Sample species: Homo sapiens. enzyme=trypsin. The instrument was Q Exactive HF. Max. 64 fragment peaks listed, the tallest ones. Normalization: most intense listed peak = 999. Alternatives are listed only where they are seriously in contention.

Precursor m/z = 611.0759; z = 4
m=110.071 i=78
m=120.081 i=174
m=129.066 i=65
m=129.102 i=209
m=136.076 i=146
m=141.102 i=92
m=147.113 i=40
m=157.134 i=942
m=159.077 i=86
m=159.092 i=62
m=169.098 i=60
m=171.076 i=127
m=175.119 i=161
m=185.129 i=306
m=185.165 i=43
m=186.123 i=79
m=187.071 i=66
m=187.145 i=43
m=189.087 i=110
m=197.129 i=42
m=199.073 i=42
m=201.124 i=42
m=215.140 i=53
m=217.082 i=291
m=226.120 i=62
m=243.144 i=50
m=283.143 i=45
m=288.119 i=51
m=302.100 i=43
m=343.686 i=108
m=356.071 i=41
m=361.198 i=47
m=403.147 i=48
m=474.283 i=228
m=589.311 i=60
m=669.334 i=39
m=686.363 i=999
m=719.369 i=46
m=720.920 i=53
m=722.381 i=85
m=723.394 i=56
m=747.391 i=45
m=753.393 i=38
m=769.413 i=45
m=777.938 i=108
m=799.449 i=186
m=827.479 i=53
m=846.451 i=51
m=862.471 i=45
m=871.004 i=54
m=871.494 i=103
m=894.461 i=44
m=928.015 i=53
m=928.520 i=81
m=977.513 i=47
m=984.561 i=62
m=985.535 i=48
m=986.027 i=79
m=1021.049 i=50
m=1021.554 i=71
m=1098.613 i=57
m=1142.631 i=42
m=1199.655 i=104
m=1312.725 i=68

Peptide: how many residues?
Residues: 21.

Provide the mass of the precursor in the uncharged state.
2440.274 Da [(m/z − 1.00728) × 4].

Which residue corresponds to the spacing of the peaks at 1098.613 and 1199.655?
Between the peaks lies a gap of 101.042, matching threonine (T), for which the residue mass is 101.048.

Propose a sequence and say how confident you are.
ALTDADNSVNKLTNK[Carbamidomethyl]LPDLWR (0.90)

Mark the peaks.
mz,ion
157.13,a2
159.08,int DA-CO
159.09,immonium W
175.12,y1
185.13,b2
187.07,int DA
187.15,int LT-CO
189.09,int TD-CO
197.13,int LT-H2O
199.07,int TD-H2O
215.14,int LT
217.08,int TD
243.14,int NK
288.12,int TDA
302.10,int DAD
343.69,y5^2
361.20,y2
403.15,int TDAD
474.28,y3
589.31,y4
669.33,y5-NH3
686.36,y5
719.37,y18^3
720.92,y11^2
777.94,y12^2
799.45,y6
827.48,y13^2
862.47,y14-NH3^2
871.00,y14^2
928.02,y15^2
928.52,y15^2+i
984.56,y7
985.54,y16^2
1021.05,y17^2
1021.55,y17^2+i
1098.61,y8
1199.66,y9
1312.73,y10

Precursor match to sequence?
The calculated m/z equals 611.0750; accordingly, the error equals +1.4 ppm.

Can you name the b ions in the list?
b2.

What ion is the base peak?
You are looking at y5 at m/z 686.363, which corresponds to the last 5 residues (PDLWR), charge 1+.